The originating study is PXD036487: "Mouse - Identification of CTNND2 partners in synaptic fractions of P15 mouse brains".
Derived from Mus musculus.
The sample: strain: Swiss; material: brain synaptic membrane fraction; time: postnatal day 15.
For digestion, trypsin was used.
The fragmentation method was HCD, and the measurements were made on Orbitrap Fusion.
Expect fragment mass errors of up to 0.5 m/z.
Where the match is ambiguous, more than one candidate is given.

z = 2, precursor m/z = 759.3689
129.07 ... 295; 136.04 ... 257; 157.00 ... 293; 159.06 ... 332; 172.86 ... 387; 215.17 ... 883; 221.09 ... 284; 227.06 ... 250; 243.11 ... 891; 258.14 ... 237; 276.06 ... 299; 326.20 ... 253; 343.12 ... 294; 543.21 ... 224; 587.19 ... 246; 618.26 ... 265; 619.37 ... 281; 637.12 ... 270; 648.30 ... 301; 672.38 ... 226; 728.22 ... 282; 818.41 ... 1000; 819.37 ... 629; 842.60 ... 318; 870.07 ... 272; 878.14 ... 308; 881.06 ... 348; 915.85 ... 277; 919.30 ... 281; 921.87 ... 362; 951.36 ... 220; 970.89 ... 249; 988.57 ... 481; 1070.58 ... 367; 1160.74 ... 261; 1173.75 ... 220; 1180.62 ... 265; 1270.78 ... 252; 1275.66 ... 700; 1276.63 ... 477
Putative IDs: {"LEDGDGISLNDIEK": "secure"}
Modifications: none
Chemical formula: C63H104N16O27
Precursor error: -1.6 ppm
Bonds covered: 7 of 13
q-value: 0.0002
Protein match: CBP80/20-dependent translation initiation factor (Ctif, Q6PEE2)
Species: Mus musculus
Neutral mass: 1516.723 Da
Order taken from the database: L1-E2, G4-D5, S8-L9, N10-I12, E13-K14
Marked peaks: y2 +EK = 276.06, y5 +NDI = 618.26, y7 +SL = 818.41, y9 +GI = 988.57, y11 +GD = 1160.74, y12 +D = 1275.66, b2 +LE = 243.11, b6 = 587.19, y1-H2O = 129.07, y2-H2O = 258.14, a2 = 215.17, y7 iso1 = 819.37, y12 iso1 = 1276.63